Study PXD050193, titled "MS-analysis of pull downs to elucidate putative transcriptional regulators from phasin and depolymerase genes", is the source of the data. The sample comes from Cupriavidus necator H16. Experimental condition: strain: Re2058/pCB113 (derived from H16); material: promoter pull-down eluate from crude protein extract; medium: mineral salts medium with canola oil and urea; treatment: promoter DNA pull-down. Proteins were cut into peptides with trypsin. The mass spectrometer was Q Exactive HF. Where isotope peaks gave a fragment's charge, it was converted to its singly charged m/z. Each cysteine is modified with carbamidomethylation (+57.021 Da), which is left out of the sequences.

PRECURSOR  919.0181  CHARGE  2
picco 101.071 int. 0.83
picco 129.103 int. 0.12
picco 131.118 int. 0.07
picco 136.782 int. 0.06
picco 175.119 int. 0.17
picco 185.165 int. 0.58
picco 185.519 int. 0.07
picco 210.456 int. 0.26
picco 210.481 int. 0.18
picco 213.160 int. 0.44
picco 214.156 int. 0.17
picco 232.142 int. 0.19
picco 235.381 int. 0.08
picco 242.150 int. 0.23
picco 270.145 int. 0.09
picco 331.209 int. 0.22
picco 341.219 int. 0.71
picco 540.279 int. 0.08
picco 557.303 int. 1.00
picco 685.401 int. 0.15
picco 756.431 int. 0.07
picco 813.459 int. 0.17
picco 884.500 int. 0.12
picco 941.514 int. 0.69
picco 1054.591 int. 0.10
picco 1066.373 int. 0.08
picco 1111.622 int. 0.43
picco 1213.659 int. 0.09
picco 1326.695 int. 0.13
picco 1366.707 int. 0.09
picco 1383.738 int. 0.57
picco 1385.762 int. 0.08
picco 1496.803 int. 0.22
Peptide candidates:
- VLQLGNTGLGAGAKPEVGR 0.99
Mods: none
Calculated mass: 1836.0217 Da
Explained intensity: 86%
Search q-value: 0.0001
Protein match: Cell division protein FtsZ (ftsZ, Q0K6M9)
Order not shown by the fragments: V1-L2, N6-T7, P15-E16
Peak identities: immonium Q at 101.071, y1+ at 175.119, a2+ at 185.165, b2+ at 213.160, internal-LQ-CO at 214.156, y2+ at 232.142, internal-LQ at 242.150, y3+ at 331.209, b3+ at 341.219, y5-NH3+ at 540.279, y5+ at 557.303, y6+ at 685.401, y7+ at 756.431, y8+ at 813.459, y9+ at 884.500, y10+ at 941.514, y11+ at 1054.591, y12+ at 1111.622, y14+ at 1326.695, y15-NH3+ at 1366.707, y15+ at 1383.738, y16+ at 1496.803